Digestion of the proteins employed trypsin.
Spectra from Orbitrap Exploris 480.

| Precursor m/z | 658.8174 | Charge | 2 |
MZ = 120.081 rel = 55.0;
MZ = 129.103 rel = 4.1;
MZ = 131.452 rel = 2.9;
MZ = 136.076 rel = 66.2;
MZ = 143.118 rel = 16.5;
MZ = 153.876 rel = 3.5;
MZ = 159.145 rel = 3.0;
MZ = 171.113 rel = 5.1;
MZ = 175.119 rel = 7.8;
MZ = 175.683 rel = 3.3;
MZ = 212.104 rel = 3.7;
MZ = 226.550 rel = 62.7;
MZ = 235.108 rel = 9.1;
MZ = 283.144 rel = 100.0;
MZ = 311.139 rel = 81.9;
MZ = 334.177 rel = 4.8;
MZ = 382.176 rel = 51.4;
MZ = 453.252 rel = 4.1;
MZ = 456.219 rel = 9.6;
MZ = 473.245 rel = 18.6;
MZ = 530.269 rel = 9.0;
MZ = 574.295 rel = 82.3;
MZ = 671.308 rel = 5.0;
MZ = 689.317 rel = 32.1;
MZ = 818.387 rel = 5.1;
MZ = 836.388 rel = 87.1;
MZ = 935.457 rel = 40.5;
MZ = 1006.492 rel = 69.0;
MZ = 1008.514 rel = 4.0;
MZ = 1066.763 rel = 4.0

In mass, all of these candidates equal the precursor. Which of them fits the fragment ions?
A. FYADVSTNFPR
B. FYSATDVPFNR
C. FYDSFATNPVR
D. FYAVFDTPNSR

Which one? D, FYAVFDTPNSR.

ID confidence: very high
Fragment assignments: 175.119 = y1 +R, 473.245 = y4 +PNS, 574.295 = y5 +T, 689.317 = y6 +D, 836.388 = y7 +F, 935.457 = y8 +V, 1006.492 = y9 +A, 311.139 = b2 +FY, 382.176 = b3 +A, 456.219 = y4-NH3, 671.308 = y6-H2O, 283.144 = a2, 143.118 = int. AV-CO, 171.113 = int. AV, 212.104 = int. PN, 235.108 = int. YA, 334.177 = int. YAV, 120.081 = imm F, 136.076 = imm Y